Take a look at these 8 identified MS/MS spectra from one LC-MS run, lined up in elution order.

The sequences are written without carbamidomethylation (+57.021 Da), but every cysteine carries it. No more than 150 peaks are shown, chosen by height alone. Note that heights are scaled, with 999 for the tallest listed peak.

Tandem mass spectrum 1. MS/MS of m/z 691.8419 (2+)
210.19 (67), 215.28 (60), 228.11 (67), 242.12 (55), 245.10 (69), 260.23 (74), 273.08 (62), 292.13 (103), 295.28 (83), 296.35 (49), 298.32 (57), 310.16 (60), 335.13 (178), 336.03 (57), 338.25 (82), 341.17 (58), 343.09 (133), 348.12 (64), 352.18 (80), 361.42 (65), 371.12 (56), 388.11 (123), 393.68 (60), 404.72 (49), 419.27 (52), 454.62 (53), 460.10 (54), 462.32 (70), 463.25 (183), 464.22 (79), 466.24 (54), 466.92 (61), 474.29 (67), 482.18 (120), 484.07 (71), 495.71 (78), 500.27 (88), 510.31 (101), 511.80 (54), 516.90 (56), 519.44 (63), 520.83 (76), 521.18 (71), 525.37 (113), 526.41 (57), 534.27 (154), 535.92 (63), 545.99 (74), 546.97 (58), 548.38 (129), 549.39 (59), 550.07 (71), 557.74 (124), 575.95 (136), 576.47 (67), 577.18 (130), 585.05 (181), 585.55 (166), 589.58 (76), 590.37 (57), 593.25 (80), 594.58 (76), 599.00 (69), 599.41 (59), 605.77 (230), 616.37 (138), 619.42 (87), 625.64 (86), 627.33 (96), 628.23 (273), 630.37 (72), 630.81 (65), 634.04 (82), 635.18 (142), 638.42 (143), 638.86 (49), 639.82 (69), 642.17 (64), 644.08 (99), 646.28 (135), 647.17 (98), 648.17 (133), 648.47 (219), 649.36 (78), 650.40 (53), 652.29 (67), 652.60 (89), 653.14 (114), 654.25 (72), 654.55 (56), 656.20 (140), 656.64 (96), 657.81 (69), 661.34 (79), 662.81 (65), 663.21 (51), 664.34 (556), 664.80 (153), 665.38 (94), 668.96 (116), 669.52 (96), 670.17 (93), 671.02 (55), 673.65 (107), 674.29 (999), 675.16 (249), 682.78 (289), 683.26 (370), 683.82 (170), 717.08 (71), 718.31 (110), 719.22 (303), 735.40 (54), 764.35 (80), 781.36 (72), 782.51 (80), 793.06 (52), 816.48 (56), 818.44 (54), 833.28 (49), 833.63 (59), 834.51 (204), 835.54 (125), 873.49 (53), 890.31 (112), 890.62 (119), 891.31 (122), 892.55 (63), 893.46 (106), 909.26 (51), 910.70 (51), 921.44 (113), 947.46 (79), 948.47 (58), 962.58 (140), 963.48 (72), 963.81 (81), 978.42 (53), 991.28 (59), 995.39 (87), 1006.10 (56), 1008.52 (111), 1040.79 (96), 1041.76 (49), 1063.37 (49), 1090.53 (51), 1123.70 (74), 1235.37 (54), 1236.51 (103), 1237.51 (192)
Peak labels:
y2	260.23
b3	343.09
y3	388.11
b4	474.29
y4	525.37
y9²⁺ or b5-NH3	585.05
prec-H2O²⁺	683.26
y6	781.36
b8-NH3	978.42
b8	995.39
b10	1236.51
Candidate: DVQMQQQHQIK
Estimated confidence: fairly high, 90%

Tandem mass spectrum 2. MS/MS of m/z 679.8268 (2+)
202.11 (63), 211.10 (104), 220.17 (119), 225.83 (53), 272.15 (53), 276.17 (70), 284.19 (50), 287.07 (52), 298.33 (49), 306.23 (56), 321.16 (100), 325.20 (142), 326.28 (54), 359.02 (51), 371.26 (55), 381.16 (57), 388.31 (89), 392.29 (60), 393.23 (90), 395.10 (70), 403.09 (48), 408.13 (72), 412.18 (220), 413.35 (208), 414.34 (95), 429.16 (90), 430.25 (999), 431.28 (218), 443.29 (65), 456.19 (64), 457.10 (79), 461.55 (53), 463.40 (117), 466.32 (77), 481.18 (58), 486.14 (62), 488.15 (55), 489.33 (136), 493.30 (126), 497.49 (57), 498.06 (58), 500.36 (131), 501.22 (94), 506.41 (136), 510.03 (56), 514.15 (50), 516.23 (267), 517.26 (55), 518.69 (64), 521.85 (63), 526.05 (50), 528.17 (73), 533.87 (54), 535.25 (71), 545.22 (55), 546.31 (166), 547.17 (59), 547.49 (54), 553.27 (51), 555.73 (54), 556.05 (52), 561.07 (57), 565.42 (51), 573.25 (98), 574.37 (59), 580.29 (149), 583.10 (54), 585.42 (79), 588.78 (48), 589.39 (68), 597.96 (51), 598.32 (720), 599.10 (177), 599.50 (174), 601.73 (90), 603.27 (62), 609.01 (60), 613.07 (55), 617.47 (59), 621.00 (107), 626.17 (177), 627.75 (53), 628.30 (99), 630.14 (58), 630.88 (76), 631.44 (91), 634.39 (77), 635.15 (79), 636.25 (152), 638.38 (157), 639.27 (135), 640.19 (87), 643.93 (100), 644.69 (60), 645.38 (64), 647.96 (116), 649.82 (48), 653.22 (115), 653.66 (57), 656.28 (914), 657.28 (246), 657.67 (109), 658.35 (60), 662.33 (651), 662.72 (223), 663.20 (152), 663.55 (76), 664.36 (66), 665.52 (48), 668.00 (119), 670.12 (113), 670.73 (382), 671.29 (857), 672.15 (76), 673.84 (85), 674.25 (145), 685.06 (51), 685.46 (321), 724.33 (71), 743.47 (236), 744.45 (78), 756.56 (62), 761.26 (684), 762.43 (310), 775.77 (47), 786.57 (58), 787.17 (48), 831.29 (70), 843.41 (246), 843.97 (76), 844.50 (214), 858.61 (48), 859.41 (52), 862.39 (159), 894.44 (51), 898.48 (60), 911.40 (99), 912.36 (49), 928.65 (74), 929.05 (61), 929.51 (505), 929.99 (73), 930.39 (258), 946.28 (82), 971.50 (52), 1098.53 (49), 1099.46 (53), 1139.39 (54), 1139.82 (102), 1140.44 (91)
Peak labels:
y2	220.17
b4	388.31
y4-H2O	412.18
y4	430.25
y4 isotope	431.28
b5	516.23
b5 isotope	517.26
y6-H2O	580.29
y6	598.32
b6	603.27
b7-H2O	656.28
prec-H2O²⁺	671.29
b7	674.25
y7	685.46
b8	761.26
b8 isotope	762.43
y9	843.41
b10-H2O	911.40
b10	929.51
y10	971.50
Candidate: QTSAQSASPAPLNS
Estimated confidence: high, 99%

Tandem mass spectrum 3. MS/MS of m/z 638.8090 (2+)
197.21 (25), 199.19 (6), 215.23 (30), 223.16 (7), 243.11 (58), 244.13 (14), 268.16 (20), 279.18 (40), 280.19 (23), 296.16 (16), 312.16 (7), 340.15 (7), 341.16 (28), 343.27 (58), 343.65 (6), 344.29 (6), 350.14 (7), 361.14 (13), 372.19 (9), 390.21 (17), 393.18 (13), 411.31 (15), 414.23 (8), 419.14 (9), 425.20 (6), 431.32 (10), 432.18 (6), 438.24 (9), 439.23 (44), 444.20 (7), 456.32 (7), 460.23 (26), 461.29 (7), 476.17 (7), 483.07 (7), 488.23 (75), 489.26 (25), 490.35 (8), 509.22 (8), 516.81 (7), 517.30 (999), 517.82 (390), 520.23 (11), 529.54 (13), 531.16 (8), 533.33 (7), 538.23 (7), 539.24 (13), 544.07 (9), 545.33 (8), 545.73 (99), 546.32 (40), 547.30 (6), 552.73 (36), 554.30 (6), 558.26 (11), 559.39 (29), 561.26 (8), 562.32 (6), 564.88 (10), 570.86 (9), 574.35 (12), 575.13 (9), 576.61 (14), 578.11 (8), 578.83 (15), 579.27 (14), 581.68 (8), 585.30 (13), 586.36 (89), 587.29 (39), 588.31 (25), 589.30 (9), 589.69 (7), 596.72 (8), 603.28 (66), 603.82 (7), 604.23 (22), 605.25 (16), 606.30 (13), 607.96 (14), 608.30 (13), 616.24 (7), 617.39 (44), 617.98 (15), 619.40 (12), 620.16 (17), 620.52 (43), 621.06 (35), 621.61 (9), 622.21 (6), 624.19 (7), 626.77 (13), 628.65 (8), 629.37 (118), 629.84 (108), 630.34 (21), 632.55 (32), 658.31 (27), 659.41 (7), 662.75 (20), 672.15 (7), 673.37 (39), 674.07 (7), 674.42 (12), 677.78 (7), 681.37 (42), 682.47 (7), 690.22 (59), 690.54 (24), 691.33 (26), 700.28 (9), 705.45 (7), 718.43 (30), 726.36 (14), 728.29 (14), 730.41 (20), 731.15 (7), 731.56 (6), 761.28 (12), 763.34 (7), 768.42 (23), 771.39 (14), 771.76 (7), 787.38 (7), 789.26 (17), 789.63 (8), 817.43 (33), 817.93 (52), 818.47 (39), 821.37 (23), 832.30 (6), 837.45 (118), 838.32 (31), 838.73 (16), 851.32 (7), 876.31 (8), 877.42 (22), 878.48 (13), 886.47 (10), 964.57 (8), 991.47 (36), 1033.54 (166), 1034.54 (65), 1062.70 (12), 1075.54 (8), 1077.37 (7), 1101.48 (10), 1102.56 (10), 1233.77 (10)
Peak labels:
b3-H2O	268.16
b4	343.27
y4	488.23
y4 isotope	489.26
y10²⁺	552.73
y5	559.39
b6-NH3	586.36
b6-NH3 isotope	587.29
b6	603.28
prec-H2O²⁺	629.37
b7	718.43
y7	821.37
y9	991.47
Candidate: ATIGLM(+15.99)DAPSER
Estimated confidence: fairly high, 90%

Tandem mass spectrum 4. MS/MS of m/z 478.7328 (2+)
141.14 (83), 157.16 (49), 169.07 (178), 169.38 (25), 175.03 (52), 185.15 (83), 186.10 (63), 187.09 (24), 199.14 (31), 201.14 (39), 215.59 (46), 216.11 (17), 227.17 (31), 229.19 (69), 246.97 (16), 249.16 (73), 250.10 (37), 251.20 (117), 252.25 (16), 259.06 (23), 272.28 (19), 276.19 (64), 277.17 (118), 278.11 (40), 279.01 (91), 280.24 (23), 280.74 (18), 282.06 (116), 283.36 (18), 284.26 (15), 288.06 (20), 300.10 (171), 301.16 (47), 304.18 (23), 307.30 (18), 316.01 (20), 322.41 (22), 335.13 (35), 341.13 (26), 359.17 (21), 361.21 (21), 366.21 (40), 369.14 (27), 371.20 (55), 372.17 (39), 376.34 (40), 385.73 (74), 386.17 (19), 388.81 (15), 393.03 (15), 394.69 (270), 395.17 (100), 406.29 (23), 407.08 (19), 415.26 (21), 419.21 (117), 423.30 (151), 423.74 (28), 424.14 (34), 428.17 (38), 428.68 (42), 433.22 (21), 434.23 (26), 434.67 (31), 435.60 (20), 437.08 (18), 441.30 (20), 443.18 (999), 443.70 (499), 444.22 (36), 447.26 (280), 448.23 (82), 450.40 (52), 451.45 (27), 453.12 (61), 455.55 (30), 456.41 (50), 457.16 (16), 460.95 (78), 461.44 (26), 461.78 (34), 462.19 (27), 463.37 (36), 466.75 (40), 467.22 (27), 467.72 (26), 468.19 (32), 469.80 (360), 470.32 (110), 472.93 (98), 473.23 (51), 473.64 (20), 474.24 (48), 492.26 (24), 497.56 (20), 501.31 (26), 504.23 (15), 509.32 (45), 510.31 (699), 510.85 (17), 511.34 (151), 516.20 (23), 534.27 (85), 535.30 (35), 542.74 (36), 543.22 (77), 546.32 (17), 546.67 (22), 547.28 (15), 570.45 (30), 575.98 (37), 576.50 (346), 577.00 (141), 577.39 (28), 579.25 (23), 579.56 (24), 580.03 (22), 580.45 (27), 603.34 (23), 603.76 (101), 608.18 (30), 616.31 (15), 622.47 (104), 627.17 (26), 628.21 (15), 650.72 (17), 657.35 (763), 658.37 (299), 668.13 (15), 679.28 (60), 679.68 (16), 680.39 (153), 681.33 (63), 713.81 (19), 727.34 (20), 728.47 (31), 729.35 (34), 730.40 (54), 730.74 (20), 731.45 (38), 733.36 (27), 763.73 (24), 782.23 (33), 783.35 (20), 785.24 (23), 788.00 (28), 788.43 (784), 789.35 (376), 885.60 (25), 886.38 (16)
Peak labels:
a2	141.14
y1-H2O	157.16
b2	169.07
y2	276.19
b3-H2O	282.06
b3	300.10
y6²⁺	394.69
y3-NH3	406.29
a4	419.21
y3	423.30
y7²⁺	443.18
b4	447.26
b4 isotope	448.23
prec-H2O²⁺	469.80
y4-H2O	492.26
y4	510.31
b5	534.27
b5 isotope	535.30
y5	657.35
y5 isotope	658.37
y6	788.43
y6 isotope	789.35
Candidate: APMFSFTR
Estimated confidence: high, 99%

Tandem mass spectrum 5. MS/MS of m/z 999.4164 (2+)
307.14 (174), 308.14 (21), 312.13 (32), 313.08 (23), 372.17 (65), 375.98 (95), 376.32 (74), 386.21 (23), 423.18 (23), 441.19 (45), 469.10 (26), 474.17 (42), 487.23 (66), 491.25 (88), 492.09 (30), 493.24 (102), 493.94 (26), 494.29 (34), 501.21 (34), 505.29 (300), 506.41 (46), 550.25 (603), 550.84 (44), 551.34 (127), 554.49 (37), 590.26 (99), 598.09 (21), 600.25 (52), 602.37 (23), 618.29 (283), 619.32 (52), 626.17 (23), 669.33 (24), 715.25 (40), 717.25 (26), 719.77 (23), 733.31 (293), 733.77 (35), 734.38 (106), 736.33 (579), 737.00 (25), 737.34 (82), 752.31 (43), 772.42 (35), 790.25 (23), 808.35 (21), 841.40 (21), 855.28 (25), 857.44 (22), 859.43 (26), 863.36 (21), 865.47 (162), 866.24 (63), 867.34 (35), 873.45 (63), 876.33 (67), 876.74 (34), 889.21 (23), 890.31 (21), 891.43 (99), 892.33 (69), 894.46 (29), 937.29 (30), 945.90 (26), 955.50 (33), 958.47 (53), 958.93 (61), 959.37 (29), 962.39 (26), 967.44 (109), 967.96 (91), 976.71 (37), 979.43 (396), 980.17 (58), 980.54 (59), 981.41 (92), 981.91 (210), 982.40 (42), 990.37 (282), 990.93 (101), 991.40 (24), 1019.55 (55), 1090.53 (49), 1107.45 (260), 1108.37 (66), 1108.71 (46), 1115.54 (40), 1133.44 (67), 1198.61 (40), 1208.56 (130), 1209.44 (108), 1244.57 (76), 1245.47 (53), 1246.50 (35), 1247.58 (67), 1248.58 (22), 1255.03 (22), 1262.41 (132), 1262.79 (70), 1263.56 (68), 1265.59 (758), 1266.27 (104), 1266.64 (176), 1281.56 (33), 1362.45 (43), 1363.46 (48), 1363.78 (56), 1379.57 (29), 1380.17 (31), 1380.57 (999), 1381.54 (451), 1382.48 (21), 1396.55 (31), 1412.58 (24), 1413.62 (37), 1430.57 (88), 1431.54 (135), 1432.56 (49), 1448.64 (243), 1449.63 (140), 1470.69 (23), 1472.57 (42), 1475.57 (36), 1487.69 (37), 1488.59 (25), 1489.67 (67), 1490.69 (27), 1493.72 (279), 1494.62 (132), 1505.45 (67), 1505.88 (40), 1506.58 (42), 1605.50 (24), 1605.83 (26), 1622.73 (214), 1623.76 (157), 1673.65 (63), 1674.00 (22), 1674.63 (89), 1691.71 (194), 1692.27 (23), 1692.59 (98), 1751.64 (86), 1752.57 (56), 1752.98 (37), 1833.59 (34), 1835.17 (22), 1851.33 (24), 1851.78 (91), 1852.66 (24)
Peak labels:
y2	307.14
b4-H2O	487.23
y3	493.24
b4	505.29
b4 isotope	506.41
y4	550.25
a5	590.26
b5-H2O	600.25
b5	618.29
b5 isotope	619.32
b6-H2O	715.25
b6	733.31
y5	736.33
b7-H2O	772.42
b7	790.25
a8	863.36
y6	865.47
b8-H2O	873.45
b8	891.43
b8 isotope	892.33
y7-NH3	962.39
y7	979.43
prec-H2O²⁺	990.37
b9	1019.55
y8-NH3	1090.53
y8	1107.45
y8 isotope	1108.37
b10-H2O	1115.54
b10	1133.44
y9	1208.56
y9 isotope	1209.44
b11-H2O	1244.57
y10-H2O	1247.58
b11	1262.41
y10	1265.59
y11	1380.57
y11 isotope	1381.54
b12-H2O	1430.57
b12-NH3	1431.54
b12-NH3 isotope	1432.56
b12	1448.64
b12 isotope	1449.63
y12-H2O	1475.57
b13-H2O	1487.69
y12	1493.72
y12 isotope	1494.62
y13	1622.73
y13 isotope	1623.76
b14-H2O	1673.65
b14-NH3	1674.63
b14	1691.71
y14	1751.64
y14 isotope	1752.57
b15	1851.78
b15 isotope	1852.66
Candidate: M(+15.99)VEEIDGTQNEWGWCK
Estimated confidence: high, 99%

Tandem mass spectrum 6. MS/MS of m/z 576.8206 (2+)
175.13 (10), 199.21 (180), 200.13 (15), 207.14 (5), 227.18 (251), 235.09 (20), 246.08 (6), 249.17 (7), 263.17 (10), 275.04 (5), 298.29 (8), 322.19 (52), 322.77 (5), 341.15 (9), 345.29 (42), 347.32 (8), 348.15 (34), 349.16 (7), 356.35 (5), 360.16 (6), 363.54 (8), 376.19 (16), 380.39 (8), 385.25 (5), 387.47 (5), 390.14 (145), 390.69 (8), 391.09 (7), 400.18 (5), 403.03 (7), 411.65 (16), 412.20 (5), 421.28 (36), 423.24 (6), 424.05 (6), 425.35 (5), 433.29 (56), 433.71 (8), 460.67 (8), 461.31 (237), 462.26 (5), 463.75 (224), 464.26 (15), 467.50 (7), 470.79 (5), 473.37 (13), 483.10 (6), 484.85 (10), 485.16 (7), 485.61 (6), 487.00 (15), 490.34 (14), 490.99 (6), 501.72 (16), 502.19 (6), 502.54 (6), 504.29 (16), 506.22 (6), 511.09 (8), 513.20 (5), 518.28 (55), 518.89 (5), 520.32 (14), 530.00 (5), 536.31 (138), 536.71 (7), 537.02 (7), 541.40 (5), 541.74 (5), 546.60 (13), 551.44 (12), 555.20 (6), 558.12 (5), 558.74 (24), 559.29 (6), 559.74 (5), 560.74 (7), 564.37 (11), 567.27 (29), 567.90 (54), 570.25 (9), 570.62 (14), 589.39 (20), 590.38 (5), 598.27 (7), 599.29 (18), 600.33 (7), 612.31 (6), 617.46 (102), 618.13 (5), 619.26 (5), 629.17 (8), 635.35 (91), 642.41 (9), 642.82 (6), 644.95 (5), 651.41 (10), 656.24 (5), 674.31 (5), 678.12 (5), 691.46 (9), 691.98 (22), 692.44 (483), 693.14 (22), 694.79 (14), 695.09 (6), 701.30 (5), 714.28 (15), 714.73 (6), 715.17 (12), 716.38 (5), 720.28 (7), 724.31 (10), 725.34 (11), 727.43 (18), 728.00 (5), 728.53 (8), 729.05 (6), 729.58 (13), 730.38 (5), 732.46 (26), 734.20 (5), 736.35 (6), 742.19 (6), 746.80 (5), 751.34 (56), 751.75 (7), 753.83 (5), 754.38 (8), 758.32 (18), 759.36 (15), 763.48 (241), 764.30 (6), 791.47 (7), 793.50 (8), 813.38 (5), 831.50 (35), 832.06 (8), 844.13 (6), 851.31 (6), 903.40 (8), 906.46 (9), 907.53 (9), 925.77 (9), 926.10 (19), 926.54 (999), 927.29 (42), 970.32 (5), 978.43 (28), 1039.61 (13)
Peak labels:
a2	199.21
b2	227.18
y2	322.19
b3	390.14
y3	421.28
a4	433.29
b4	461.31
b4 isotope	462.26
y8²⁺	463.75
y4	536.31
prec-H2O²⁺	567.90
a6	589.39
b6	617.46
y5	635.35
y6	692.44
b7	732.46
y7	763.48
y7 isotope	764.30
b8	831.50
y8	926.54
b9	978.43
Candidate: LIYAGVDVFR
Estimated confidence: high, 99%

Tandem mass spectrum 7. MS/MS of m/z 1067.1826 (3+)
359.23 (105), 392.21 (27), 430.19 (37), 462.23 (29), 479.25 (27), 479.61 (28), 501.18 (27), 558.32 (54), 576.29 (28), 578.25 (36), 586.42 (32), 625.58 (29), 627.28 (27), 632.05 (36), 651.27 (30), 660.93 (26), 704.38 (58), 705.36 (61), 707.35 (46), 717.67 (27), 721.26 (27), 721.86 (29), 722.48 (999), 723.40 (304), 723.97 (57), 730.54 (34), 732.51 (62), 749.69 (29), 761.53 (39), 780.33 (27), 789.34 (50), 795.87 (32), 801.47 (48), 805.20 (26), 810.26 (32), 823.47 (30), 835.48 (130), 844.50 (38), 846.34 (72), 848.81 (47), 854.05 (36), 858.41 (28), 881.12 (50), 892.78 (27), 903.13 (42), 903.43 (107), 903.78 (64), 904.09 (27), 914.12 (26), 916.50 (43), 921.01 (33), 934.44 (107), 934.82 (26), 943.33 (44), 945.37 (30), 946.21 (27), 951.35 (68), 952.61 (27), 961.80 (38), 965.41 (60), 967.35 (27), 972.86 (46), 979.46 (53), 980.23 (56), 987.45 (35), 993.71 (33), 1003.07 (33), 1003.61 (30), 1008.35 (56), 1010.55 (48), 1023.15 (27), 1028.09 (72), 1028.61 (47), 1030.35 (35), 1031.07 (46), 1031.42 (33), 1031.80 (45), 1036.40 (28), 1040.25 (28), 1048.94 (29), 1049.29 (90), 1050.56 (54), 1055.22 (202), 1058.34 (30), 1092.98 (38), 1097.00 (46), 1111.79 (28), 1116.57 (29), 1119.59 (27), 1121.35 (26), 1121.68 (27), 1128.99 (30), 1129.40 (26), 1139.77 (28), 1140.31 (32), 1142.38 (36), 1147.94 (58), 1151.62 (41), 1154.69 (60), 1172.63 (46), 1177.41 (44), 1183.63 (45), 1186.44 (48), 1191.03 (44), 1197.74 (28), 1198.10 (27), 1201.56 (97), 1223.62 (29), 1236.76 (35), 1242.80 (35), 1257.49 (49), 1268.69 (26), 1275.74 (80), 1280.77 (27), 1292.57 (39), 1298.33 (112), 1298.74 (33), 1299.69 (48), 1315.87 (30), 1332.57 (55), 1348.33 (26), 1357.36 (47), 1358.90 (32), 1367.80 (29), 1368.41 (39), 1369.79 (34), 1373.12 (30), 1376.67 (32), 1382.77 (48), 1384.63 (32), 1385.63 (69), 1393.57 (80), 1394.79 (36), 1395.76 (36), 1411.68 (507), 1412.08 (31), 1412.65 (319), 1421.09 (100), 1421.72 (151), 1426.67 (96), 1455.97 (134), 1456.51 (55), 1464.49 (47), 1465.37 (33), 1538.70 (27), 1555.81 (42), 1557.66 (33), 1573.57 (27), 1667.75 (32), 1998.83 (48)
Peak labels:
y3	359.23
y4	430.19
y5	501.18
y6	558.32
y7-H2O	627.28
y9	789.34
y10	846.34
b10	858.41
y11	903.43
b20²⁺	934.44
b14	1186.44
y14	1201.56
b15	1257.49
y15	1332.57
b32²⁺	1421.09
b33-H2O²⁺	1455.97
Candidate: QAESAEGGAGGLSAAQLQQLMGLQGGGSSGAASPR
Estimated confidence: high, 99%

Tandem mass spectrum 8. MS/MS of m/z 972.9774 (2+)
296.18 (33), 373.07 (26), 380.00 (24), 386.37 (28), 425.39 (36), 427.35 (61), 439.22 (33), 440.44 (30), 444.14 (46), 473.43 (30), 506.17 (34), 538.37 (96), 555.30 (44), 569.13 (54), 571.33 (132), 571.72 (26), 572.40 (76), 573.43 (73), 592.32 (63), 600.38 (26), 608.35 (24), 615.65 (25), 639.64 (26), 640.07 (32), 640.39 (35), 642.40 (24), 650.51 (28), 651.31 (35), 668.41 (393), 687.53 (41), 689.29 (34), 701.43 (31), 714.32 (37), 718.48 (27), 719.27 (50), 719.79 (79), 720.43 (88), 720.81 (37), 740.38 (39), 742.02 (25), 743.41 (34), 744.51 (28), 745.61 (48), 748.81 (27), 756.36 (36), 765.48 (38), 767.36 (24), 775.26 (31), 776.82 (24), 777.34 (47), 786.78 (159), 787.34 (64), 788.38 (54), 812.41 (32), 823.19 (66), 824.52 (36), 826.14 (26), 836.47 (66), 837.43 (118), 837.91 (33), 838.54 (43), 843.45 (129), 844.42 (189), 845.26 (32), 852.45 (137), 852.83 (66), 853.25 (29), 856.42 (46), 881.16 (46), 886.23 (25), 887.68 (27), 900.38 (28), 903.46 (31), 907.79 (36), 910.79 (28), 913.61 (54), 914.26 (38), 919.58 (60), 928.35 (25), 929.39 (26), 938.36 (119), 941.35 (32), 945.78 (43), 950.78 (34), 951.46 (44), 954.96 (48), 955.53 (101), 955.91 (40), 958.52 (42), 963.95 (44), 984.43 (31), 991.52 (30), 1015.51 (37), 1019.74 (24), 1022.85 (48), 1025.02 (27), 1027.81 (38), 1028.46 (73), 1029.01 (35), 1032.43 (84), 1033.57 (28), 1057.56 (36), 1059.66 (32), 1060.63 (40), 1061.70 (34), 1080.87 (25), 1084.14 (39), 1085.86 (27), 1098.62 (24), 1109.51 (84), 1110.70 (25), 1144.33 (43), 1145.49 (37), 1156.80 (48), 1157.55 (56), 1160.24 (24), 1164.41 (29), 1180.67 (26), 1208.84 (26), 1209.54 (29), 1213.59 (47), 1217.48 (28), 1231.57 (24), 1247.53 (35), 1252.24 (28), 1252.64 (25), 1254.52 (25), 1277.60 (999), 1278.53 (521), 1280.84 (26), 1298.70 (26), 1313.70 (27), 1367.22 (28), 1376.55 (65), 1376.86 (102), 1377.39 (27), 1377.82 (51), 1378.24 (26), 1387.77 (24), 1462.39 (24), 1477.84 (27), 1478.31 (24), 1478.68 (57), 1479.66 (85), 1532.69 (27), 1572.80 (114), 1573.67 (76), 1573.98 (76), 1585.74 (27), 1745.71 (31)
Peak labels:
a6	640.39
b6-NH3	651.31
b6	668.41
y6	718.48
b7	765.48
y14²⁺	786.78
b8	836.47
y15-H2O²⁺	843.45
y15²⁺	852.45
y9	1109.51
y9 isotope	1110.70
y11	1277.60
y11 isotope	1278.53
y12	1376.86
y14	1572.80
y14 isotope	1573.67
Candidate: LQMPVVPAPM(+15.99)FDEALDR
Estimated confidence: fairly high, 90%

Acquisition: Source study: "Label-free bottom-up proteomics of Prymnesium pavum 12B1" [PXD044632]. The analysed material came from Prymnesium parvum. Recorded for this sample: strain: 12B1; material: lyophilized cell pellet; extract: tryptic peptides (urea/SDS lysate). Proteins were digested with trypsin. Instrument = Orbitrap Fusion; fragmentation = CID. Fragment masses are of low resolution, good to about 0.5 m/z.